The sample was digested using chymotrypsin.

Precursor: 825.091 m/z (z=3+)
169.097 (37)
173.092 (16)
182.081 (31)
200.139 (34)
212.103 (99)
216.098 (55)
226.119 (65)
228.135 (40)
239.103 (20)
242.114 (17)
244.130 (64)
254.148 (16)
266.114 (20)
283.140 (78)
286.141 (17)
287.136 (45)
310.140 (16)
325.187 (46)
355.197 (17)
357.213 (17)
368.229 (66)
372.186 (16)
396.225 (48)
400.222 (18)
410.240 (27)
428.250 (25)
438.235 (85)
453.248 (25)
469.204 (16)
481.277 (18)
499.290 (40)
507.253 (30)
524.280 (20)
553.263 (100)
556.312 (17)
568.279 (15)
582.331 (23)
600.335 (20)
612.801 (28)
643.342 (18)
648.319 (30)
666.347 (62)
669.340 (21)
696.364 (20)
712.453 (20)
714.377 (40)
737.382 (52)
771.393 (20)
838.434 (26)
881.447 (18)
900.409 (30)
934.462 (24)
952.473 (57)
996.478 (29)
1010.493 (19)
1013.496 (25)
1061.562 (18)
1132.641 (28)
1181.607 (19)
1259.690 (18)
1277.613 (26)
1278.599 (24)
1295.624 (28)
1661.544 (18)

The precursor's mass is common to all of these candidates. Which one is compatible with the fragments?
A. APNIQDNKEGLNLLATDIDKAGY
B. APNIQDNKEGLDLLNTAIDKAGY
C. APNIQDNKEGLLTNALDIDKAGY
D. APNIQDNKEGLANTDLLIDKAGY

It is B, APNIQDNKEGLDLLNTAIDKAGY. Matched b and y ions stand at 12 for A, 17 for B, 12 for C and 12 for D.

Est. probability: 0.99
Fragment ions:
| m/z | ion |
|---|---|
| 169.097 | b2 |
| 173.092 | int(TA) |
| 182.081 | y1 |
| 200.139 | int(KA) |
| 212.103 | int(PN) |
| 216.098 | int(NT) |
| 228.135 | int(NI) |
| 239.103 | y2 |
| 244.130 | int(DK) |
| 266.114 | b3-17 |
| 283.140 | b3 |
| 286.141 | int(GLD) |
| 287.136 | int(NTA) |
| 310.140 | y3 |
| 325.187 | int(PNI) |
| 357.213 | int(IDK) |
| 368.229 | a4 |
| 372.186 | int(NKE) |
| 396.225 | b4 |
| 400.222 | int(LNTA) |
| 428.250 | int(KEGL) |
| 438.235 | y4 |
| 453.248 | int(PNIQ) |
| 507.253 | b5-17 |
| 524.280 | b5 |
| 553.263 | y5 |
| 648.319 | b12(2+) |
| 666.347 | y6 |
| 737.382 | y7 |
| 838.434 | y8 |
| 881.447 | b8 |
| 934.462 | y9-18 |
| 952.473 | y9 |
| 1010.493 | b9 |
| 1277.613 | b12-18 |
| 1278.599 | b12-17 |
| 1295.624 | b12 |